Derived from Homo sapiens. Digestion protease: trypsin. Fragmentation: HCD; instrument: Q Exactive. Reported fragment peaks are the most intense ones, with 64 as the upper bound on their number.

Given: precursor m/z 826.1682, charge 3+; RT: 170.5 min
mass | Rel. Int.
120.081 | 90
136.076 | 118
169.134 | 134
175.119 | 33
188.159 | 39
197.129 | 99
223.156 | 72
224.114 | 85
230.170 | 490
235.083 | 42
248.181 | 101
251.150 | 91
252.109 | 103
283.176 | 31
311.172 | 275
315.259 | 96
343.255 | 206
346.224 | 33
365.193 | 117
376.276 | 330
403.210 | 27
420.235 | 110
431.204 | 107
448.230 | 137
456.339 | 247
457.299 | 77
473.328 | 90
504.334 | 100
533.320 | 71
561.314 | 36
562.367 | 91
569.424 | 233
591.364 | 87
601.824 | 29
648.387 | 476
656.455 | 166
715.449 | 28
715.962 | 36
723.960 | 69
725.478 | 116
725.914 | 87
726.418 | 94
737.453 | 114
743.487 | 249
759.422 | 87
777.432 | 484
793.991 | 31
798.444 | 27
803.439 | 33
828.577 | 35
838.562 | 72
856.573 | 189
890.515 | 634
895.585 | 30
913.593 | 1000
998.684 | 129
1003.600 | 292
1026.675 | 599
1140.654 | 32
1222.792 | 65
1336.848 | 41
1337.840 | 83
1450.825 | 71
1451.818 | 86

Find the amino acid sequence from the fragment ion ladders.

For precursor m/z 826.1682 and charge 3+: neutral mass 2475.483 Da.

Reading the y ions from the C-terminus, with water plus a proton (19.018) as the start:
y1 376.276: +357.258 = K(+229.16)
y2 504.334: +128.058 = Q
y3 591.364: +87.030 = S
y4 648.387: +57.023 = G
y5 777.432: +129.045 = E
y6 890.515: +113.083 = L/I
y7 1003.600: +113.085 = L/I
y8 1140.654: +137.054 = H
y? 1450.825: +310.171 = a gap, left open
Whole peptide (MH+) minus the last y ion: 1025.67 = a gap, left open

b series, N-terminal end first, starting from the mass of a proton (1.007):
b1 343.255: +342.248 = L/I with the terminal +229.16
b2 456.339: +113.084 = L/I
b3 569.424: +113.085 = L/I
b4 656.455: +87.031 = S
b5 743.487: +87.032 = S
b6 856.573: +113.086 = L/I
b7 913.593: +57.020 = G
b8 1026.675: +113.082 = L/I
b10 1222.792: +196.117 = a gap (could be P + V, in either order)
b11 1336.848: +114.056 = N

From these steps alone: [TMT6plex]-LLLSSLGL[gap 196.117]NHLLEGSQK[TMT6plex]. Read L as L or I.

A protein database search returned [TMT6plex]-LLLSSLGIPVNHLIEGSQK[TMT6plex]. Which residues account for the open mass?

PV weighs 196.121, for the gap of 196.117.
Calculated mass 2475.483 Da; observed 2475.483 Da.

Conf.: confident, 99%
Assignments: internal PV-CO 169.134, internal PV 197.129, internal HL-CO 223.156, internal NH-CO 224.114, whole tag 230.170, internal HL 251.150, internal NH 252.109, internal PVN 311.172, a1 315.259, b1 343.255, internal NHL 365.193, y1 376.276, internal PVNH 448.230, b2 456.339, y2 504.334, internal PVNHL 561.314, b3 569.424, y3 591.364, y4 648.387, b4 656.455, b5-H2O 725.478, y11++ 725.914, y11++ isotope 726.418, b12++ 737.453, b5 743.487, y5-H2O 759.422, y5 777.432, b13++ 793.991, a6 828.577, b6-H2O 838.562, b6 856.573, y6 890.515, b7-H2O 895.585, b7 913.593, a8 998.684, y7 1003.600, b8 1026.675, y8 1140.654, b10 1222.792, b11 1336.848, y11 1450.825, y11 isotope 1451.818